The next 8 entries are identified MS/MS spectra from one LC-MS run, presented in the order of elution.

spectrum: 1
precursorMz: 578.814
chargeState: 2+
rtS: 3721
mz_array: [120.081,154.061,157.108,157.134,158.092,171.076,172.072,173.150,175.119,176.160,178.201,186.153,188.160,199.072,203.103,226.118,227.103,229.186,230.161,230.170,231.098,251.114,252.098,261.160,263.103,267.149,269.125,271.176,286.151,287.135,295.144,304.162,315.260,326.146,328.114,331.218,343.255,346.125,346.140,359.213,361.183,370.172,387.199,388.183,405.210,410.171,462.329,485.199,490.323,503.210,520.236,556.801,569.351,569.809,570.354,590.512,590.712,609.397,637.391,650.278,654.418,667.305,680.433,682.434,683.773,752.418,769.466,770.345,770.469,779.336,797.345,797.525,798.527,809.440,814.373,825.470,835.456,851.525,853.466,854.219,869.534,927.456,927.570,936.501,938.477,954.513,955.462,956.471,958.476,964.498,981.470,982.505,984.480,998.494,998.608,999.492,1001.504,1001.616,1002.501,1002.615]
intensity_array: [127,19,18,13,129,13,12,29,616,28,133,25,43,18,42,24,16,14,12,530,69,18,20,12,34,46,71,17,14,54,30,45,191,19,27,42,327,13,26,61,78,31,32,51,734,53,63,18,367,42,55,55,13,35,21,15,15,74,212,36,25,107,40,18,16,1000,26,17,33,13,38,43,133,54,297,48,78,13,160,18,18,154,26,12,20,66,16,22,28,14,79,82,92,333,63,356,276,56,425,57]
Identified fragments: F immonium at 120.081 | y1-H2O at 157.108 | y1-NH3 at 158.092 | y1 at 175.119 | internal TE-CO at 203.103 | whole tag at 230.170 | internal TE at 231.098 | internal FD at 263.103 | internal FF-CO at 267.149 | y2-H2O at 286.151 | y2-NH3 at 287.135 | internal FF at 295.144 | y2 at 304.162 | a1 at 315.260 | internal DTE-H2O at 328.114 | b1 at 343.255 | internal DTE at 346.125 | y3-H2O at 387.199 | y3-NH3 at 388.183 | y3 at 405.210 | internal FFD at 410.171 | a2 at 462.329 | b2 at 490.323 | y4-NH3 at 503.210 | y4 at 520.236 | precursor-H2O^2 at 569.809 | a3 at 609.397 | b3 at 637.391 | y5-NH3 at 650.278 | y5 at 667.305 | b4 at 752.418 | y6-NH3 at 797.345 | y6 at 814.373 | a5 at 825.470 | b5-H2O at 835.456 | b5 at 853.466 | a6 at 954.513 | b6-H2O at 964.498 | b6 at 982.505
Hits:
1. [TMT6plex]-LFFDTER, 0.99
Likely co-fragmented peptide: [TMT6plex]-EPILSVLR (2+, m/z 578.37): b3 at 569.351 | b4 at 682.434 | b5 at 769.466 | y7 at 797.525

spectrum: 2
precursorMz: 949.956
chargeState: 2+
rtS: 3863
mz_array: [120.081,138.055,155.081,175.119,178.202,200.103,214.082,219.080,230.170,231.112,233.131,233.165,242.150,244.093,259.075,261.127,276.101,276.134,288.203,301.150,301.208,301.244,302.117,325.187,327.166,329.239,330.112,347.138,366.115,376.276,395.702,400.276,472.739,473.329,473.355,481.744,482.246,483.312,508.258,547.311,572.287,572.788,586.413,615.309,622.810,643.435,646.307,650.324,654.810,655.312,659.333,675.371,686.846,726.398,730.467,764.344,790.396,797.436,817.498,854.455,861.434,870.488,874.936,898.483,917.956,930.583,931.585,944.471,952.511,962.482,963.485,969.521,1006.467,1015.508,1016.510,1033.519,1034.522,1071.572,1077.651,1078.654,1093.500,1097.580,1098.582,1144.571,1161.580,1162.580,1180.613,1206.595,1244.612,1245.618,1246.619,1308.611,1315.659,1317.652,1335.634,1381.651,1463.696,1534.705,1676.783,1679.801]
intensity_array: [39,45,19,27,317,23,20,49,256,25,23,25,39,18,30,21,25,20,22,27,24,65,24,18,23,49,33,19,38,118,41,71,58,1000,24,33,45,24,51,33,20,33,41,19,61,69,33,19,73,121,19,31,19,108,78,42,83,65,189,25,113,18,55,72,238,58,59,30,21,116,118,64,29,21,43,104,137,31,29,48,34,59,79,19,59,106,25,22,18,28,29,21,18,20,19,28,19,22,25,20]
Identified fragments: y1 at 175.119 | whole tag at 230.170 | y2 at 288.203 | b1 at 301.208 | b5 at 764.344 | precursor-CH4SO^2 at 917.956 | b7 at 1006.467 | y9-CH4SO at 1071.572 | b8 at 1093.500 | b9 at 1206.595 | b10 at 1335.634 | y13-CH4SO at 1534.705
Hits:
1. [TMT6plex]-AC[Carbamidomethyl]SSELESLEM[Oxidation]ELR, 0.90

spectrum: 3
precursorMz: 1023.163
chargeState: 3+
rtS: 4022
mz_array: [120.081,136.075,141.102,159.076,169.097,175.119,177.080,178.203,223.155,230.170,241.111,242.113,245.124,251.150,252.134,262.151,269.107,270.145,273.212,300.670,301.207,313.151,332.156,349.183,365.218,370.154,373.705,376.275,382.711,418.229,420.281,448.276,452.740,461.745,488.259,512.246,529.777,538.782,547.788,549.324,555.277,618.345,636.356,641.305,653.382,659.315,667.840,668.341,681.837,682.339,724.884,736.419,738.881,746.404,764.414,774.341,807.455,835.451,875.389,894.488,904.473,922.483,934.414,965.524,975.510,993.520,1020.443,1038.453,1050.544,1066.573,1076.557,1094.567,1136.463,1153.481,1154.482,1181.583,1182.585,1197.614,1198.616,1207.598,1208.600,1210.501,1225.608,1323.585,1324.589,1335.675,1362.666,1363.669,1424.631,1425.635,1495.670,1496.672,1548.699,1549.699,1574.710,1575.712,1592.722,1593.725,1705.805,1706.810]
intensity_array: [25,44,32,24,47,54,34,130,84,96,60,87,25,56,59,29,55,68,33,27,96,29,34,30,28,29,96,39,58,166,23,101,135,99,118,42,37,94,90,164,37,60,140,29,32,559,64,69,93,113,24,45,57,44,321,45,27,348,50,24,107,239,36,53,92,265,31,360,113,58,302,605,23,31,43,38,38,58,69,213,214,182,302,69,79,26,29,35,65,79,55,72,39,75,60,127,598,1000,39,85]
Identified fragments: F immonium at 120.081 | Y immonium at 136.075 | internal PA-CO at 141.102 | internal AS at 159.076 | internal PA at 169.097 | y1 at 175.119 | internal HL-CO at 223.155 | whole tag at 230.170 | internal MH-CO at 241.111 | y2-NH3 at 245.124 | internal HL at 251.150 | internal PAT-H2O at 252.134 | y2 at 262.151 | internal MH at 269.107 | internal PAT at 270.145 | a1 at 273.212 | b1 at 301.207 | y3-NH3 at 332.156 | y3 at 349.183 | internal TMH at 370.154 | a2 at 420.281 | b2 at 448.276 | y4 at 512.246 | b3 at 549.324 | internal PATIGD at 555.277 | b4-H2O at 618.345 | b4 at 636.356 | y5-H2O at 641.305 | y5 at 659.315 | b11^2 at 681.837 | b11^2 isotope at 682.339 | a5 at 736.419 | b5-H2O at 746.404 | b5 at 764.414 | y6 at 774.341 | a6 at 807.455 | b6 at 835.451 | y7 at 875.389 | a7 at 894.488 | b7-H2O at 904.473 | b7 at 922.483 | a8 at 965.524 | b8-H2O at 975.510 | b8 at 993.520 | y8-H2O at 1020.443 | y8 at 1038.453 | a9 at 1066.573 | b9-H2O at 1076.557 | b9 at 1094.567 | y9-NH3 at 1136.463 | y9 at 1153.481 | y9 isotope at 1154.482 | a10 at 1197.614 | a10 isotope at 1198.616 | b10-H2O at 1207.598 | b10-H2O isotope at 1208.600 | y10 at 1210.501 | b10 at 1225.608 | y11 at 1323.585 | y11 isotope at 1324.589 | b11 at 1362.666 | b11 isotope at 1363.669 | y12 at 1424.631 | y12 isotope at 1425.635 | y13 at 1495.670 | y13 isotope at 1496.672 | y14-H2O at 1574.710 | y14 at 1592.722 | y14 isotope at 1593.725 | y15 at 1705.805
Hits:
1. [TMT6plex]-AFTSQASATMHLPATIGDYTDFYSSR, 0.99

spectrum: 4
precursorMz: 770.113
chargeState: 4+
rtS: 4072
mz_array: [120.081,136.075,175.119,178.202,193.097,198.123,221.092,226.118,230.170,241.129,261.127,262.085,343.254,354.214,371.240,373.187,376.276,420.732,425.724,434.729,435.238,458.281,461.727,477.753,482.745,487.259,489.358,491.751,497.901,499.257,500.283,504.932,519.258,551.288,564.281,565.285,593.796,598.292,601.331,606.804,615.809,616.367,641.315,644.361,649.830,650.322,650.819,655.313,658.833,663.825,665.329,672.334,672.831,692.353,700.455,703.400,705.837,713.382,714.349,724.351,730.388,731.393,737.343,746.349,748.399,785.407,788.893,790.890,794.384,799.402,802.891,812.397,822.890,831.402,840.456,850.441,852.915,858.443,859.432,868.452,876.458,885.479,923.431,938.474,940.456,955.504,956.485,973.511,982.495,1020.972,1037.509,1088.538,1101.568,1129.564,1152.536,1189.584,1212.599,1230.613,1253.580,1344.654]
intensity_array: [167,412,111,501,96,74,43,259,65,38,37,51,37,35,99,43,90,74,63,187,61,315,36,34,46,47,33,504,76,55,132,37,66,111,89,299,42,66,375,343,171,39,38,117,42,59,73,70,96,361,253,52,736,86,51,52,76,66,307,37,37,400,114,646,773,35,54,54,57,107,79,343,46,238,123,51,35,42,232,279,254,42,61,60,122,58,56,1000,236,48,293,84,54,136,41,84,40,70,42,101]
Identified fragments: F immonium at 120.081 | Y immonium at 136.075 | y1 at 175.119 | internal GY-CO at 193.097 | internal PQ-CO at 198.123 | internal GY at 221.092 | internal PQ at 226.118 | whole tag at 230.170 | internal M[Oxidation]L at 261.127 | internal NM[Oxidation] at 262.085 | b1 at 343.254 | y3-CH4SO at 371.240 | internal PQF at 373.187 | b5-H2O^2 at 425.724 | b5^2 at 434.729 | y3 at 435.238 | b2 at 458.281 | y7-H2O^2 at 461.727 | b6-H2O^2 at 482.745 | y8-CH4SO^2 at 487.259 | b6^2 at 491.751 | y4-CH4SO at 500.283 | y8^2 at 519.258 | y4 at 564.281 | b7^2 at 565.285 | y5-CH4SO at 601.331 | b8-H2O^2 at 606.804 | b8^2 at 615.809 | a3 at 616.367 | b3 at 644.361 | b9-H2O^2 at 663.825 | y5 at 665.329 | b9^2 at 672.831 | a4 at 703.400 | b4-H2O at 713.382 | b4 at 731.393 | y12^2 at 737.343 | b10^2 at 746.349 | y6-CH4SO at 748.399 | y6-H2O at 794.384 | b11^2 at 802.891 | y6 at 812.397 | b12-NH3^2 at 822.890 | b12^2 at 831.402 | a5 at 840.456 | b5-H2O at 850.441 | b5 at 868.452 | y7-CH4SO at 876.458 | y7-NH3 at 923.431 | y7 at 940.456 | y8-CH4SO at 973.511 | b6 at 982.495 | b15^2 at 1020.972 | y8 at 1037.509 | y9-CH4SO at 1088.538 | a7 at 1101.568 | b7 at 1129.564 | y9 at 1152.536 | y10-CH4SO at 1189.584 | b8-H2O at 1212.599 | b8 at 1230.613 | y10 at 1253.580 | b9 at 1344.654
Hits:
1. [TMT6plex]-LDWSHNFTNM[Oxidation]LGYTDPQFTELM[Oxidation]R, 0.99

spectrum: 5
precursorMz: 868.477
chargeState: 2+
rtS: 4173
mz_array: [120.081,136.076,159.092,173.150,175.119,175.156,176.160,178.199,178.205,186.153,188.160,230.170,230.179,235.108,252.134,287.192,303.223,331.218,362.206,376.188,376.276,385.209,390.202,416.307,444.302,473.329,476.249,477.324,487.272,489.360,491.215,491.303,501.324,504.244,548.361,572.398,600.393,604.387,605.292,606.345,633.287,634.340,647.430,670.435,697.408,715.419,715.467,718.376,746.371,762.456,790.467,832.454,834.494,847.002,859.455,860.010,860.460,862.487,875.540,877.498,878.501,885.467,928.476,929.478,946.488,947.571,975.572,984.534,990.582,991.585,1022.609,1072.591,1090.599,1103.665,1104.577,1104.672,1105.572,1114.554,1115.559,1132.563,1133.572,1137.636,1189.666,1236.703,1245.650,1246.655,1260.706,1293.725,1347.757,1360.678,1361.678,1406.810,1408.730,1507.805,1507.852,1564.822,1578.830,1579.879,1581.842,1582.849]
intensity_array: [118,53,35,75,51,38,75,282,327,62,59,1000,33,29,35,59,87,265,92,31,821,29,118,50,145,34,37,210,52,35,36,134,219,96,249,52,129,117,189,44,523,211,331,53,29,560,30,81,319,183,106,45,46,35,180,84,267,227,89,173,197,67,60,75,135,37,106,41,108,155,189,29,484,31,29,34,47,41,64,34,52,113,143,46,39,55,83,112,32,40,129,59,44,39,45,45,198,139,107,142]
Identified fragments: W immonium at 159.092 | whole tag at 230.170 | a1 at 362.206 | y1 at 376.276 | b1 at 390.202 | a2 at 476.249 | y2 at 491.303 | b2 at 504.244 | y3 at 604.387 | a3 at 605.292 | b3 at 633.287 | a4 at 718.376 | b4 at 746.371 | y4 at 790.467 | b5 at 859.455 | y5 at 877.498 | b6-H2O at 928.476 | b6 at 946.488 | y6 at 990.582 | y7 at 1103.665 | a7 at 1104.577 | y7 isotope at 1104.672 | b7-H2O at 1114.554 | b7 at 1132.563 | b8 at 1245.650 | b8 isotope at 1246.655 | b9 at 1360.678
Hits:
1. [TMT6plex]-C[Carbamidomethyl]NEIISWLDK[TMT6plex], 0.99
Likely co-fragmented peptide: [TMT6plex]-TLGVDFIDVATK[TMT6plex] (2+, m/z 869.01): b2 at 444.302 | y2 at 477.324 | b3 at 501.324 | y3 at 548.361 | b4 at 600.393 | y4 at 647.430 | b5 at 715.419 | y5 at 762.456 | b6 at 862.487 | y6 at 875.540 | b7 at 975.572 | y7 at 1022.609 | b8 at 1090.599 | y8 at 1137.636 | b9 at 1189.666 | y9 at 1236.703 | b10 at 1260.706 | y10 at 1293.725 | y11 at 1406.810

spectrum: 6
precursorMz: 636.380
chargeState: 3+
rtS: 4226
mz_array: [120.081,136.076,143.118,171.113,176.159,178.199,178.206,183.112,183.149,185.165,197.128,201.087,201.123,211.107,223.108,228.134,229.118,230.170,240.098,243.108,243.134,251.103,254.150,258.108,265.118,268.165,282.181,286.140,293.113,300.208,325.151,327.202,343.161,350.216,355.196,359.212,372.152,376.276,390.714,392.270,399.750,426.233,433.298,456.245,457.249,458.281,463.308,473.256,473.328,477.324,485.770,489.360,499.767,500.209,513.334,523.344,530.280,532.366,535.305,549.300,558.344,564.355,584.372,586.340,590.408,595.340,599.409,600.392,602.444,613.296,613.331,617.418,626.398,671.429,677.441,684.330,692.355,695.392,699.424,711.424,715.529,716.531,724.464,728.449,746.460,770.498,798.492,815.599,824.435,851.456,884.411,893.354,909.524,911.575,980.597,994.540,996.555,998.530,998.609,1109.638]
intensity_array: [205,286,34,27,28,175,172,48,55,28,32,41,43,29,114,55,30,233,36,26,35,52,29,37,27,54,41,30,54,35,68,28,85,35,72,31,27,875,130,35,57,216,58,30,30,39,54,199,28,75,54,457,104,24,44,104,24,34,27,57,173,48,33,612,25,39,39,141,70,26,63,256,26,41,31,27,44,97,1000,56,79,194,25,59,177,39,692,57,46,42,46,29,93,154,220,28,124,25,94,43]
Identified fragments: Y immonium at 136.076 | internal LS-H2O at 183.112 | internal LS at 201.123 | internal SY-CO at 223.108 | internal NI at 228.134 | whole tag at 230.170 | internal EQ-H2O at 240.098 | internal SY at 251.103 | internal EQ at 258.108 | internal YE-CO at 265.118 | internal YE at 293.113 | b1 at 359.212 | y1 at 376.276 | b2 at 473.256 | y2 at 489.360 | a3 at 558.344 | b3 at 586.340 | y3-H2O at 599.409 | y3-NH3 at 600.392 | y3 at 617.418 | a4 at 671.429 | b4 at 699.424 | y4-H2O at 728.449 | y4 at 746.460 | a5 at 770.498 | b5 at 798.492 | y5 at 909.524 | b6 at 911.575 | b7-H2O at 980.597 | y6 at 996.555 | b7 at 998.609 | y7 at 1109.638
Hits:
1. [TMT6plex]-ENILVLSYEQLK[TMT6plex], 0.99

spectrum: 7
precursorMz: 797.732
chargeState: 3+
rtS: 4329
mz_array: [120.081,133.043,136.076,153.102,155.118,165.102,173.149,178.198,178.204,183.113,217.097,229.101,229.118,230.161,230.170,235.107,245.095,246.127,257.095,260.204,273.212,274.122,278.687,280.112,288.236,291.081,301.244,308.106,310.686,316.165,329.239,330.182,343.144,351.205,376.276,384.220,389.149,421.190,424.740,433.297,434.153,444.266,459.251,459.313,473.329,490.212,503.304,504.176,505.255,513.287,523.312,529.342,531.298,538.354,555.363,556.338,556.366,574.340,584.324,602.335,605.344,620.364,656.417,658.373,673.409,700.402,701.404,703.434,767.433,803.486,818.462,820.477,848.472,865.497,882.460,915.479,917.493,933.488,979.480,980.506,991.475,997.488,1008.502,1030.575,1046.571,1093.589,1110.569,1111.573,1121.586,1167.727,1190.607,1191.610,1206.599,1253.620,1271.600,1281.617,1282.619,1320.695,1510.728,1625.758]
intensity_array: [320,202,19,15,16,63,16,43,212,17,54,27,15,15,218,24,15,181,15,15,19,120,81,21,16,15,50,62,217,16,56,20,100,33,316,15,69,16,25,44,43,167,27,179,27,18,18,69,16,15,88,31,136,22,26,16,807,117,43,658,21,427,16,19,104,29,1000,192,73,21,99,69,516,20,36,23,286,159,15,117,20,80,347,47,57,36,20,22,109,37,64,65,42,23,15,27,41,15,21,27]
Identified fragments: F immonium at 120.081 | C(cam) immonium at 133.043 | internal LD at 229.118 | whole tag at 230.170 | internal PM[Oxidation] at 245.095 | internal C[Carbamidomethyl]L-CO at 246.127 | internal C[Carbamidomethyl]L at 274.122 | y3-CH4SO^2 at 278.687 | internal FC[Carbamidomethyl]-CO at 280.112 | a1 at 301.244 | internal FC[Carbamidomethyl] at 308.106 | y3^2 at 310.686 | b1 at 329.239 | y1 at 376.276 | y4^2 at 384.220 | internal C[Carbamidomethyl]LD at 389.149 | internal FC[Carbamidomethyl]L at 421.190 | internal C[Carbamidomethyl]LC[Carbamidomethyl] at 434.153 | b2 at 444.266 | y2-CH4SO at 459.313 | a3 at 503.304 | internal C[Carbamidomethyl]LDD at 504.176 | b3-H2O at 513.287 | y2 at 523.312 | b3 at 531.298 | y3-CH4SO at 556.366 | a4 at 574.340 | b4-H2O at 584.324 | b4 at 602.335 | y3 at 620.364 | a5 at 673.409 | b5 at 701.404 | y4-CH4SO at 703.434 | y4 at 767.433 | y5-CH4SO at 818.462 | a6 at 820.477 | b6 at 848.472 | y5 at 882.460 | y6-CH4SO at 933.488 | y6-H2O at 979.480 | a7 at 980.506 | y6 at 997.488 | b7 at 1008.502 | y7-CH4SO at 1046.571 | a8 at 1093.589 | y7 at 1110.569 | y7 isotope at 1111.573 | b8 at 1121.586 | y8-CH4SO at 1206.599 | a9 at 1253.620 | b9 at 1281.617 | b9 isotope at 1282.619
Hits:
1. [TMT6plex]-VDSAVFC[Carbamidomethyl]LC[Carbamidomethyl]LDDFPM[Oxidation]K[TMT6plex], 0.99

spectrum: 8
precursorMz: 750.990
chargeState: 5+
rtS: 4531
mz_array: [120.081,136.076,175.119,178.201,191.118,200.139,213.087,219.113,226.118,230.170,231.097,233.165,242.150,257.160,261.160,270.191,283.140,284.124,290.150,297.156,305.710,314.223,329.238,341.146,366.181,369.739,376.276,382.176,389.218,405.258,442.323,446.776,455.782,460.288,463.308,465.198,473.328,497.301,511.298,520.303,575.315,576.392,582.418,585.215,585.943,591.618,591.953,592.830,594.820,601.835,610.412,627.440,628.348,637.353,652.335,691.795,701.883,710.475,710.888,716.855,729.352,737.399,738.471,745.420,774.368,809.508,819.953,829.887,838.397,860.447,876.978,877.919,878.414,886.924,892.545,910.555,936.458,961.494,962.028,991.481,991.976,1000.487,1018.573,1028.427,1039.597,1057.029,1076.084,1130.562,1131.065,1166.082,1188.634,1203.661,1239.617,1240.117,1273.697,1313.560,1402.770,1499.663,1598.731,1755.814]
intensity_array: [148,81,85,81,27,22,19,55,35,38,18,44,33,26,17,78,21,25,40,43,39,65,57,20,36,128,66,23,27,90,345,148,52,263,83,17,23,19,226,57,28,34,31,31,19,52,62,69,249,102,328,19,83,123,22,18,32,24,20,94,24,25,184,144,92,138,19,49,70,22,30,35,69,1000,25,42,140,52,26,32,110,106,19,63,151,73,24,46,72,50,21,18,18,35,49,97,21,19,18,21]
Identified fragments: F immonium at 120.081 | Y immonium at 136.076 | y1 at 175.119 | internal AF-CO at 191.118 | internal TE-H2O at 213.087 | internal AF at 219.113 | internal PQ at 226.118 | whole tag at 230.170 | internal TE at 231.097 | internal FI-CO at 233.165 | internal IQ at 242.150 | y2-NH3 at 257.160 | internal FI at 261.160 | internal AFA at 290.150 | internal PAQ at 297.156 | b1 at 329.238 | internal PQD at 341.146 | internal FAF at 366.181 | internal YAF at 382.176 | internal FIQ at 389.218 | b2 at 442.323 | y4 at 460.288 | internal ATEY at 465.198 | y5 at 575.315 | a4 at 582.418 | internal PQDED at 585.215 | y16^3 at 591.618 | y16^3 isotope at 591.953 | y11^2 at 594.820 | b4 at 610.412 | y12^2 at 652.335 | a5 at 710.475 | y13^2 at 716.855 | b5 at 738.471 | y7 at 745.420 | y14^2 at 774.368 | b6 at 809.508 | y15-NH3^2 at 829.887 | y15^2 at 838.397 | y8 at 860.447 | y16-H2O^2 at 877.919 | y16-NH3^2 at 878.414 | y16^2 at 886.924 | b7-H2O at 892.545 | b7 at 910.555 | y17^2 at 936.458 | y9 at 961.494 | y18-H2O^2 at 991.481 | y18-NH3^2 at 991.976 | y18^2 at 1000.487 | b8 at 1039.597 | y19^2 at 1057.029 | y20^2 at 1130.562 | y20^2 isotope at 1131.065 | y21^2 at 1166.082 | y11 at 1188.634 | y22^2 at 1239.617 | y22^2 isotope at 1240.117 | b10 at 1273.697 | y16-NH3 at 1755.814
Hits:
1. [TMT6plex]-VLPAQATEYAFAFIQVPQDEDARTDAVDSVVR, 0.99

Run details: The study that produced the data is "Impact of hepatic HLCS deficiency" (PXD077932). In terms of species, the sample is from Mus musculus. The sample: run type: fraction series; material: liver; genotype: Hlcs floxed; time: 24 h fasted; tmt mix: eGFP-injected control and iCre-injected Hlcs liver knockout; fraction: 8. The proteins had been digested by trypsin. Acquired on Orbitrap Fusion Lumos with HCD.